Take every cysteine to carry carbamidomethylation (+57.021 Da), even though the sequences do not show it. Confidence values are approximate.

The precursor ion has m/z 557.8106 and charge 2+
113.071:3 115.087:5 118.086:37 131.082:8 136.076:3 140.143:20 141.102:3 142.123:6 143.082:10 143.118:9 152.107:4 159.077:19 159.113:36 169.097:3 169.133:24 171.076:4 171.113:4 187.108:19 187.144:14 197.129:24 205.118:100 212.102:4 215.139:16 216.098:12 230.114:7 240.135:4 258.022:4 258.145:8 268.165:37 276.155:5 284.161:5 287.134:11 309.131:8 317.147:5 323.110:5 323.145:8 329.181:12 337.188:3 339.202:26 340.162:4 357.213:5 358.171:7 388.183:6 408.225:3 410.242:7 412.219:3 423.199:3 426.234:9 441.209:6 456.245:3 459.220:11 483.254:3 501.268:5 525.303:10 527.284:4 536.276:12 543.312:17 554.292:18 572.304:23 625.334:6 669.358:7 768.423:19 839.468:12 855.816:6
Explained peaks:
118.086	y1 +V
205.118	y2 +S
276.155	y3 +A
543.312	y6 +PVA
215.139	b2 +LT
501.268	b5 +SQA
572.304	b6 +A
669.358	b7 +P
768.423	b8 +V
839.468	b9 +A
187.108	y2-H2O
258.145	y3-H2O
329.181	y4-H2O
525.303	y6-H2O
197.129	b2-H2O
284.161	b3-H2O
412.219	b4-H2O
483.254	b5-H2O
554.292	b6-H2O
187.144	a2
115.087	internal AA-CO
131.082	internal AS-CO
141.102	internal AP-CO
143.082	internal AA
143.118	internal VA-CO
159.077	internal AS
169.097	internal AP
171.113	internal VA
212.102	internal AAS-H2O
216.098	internal SQ
230.114	internal AAS
240.135	internal AAP
268.165	internal APV
287.134	internal SQA
317.147	internal TSQ
339.202	internal AAPV
358.171	internal SQAA
388.183	internal TSQA
426.234	internal PVAAS
Peptide: LTSQAAPVAASV
Reliability: firm, 99%
Modified residues: none | Formula: C48H83N13O17 | Calculated monoisotopic mass: 1113.6030 Da | Share of listed intensity explained: 74% | Bond coverage: 8 of 11 | Residues whose order the peaks leave open: L1-T2, S3-A5

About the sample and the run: The sample was obtained from Synechococcus elongatus PCC 7942 = FACHB-805. Digestion enzyme: trypsin. The instrument used was Q Exactive. Multiply charged fragments may be listed at their singly charged m/z, since the data were charge-deconvoluted.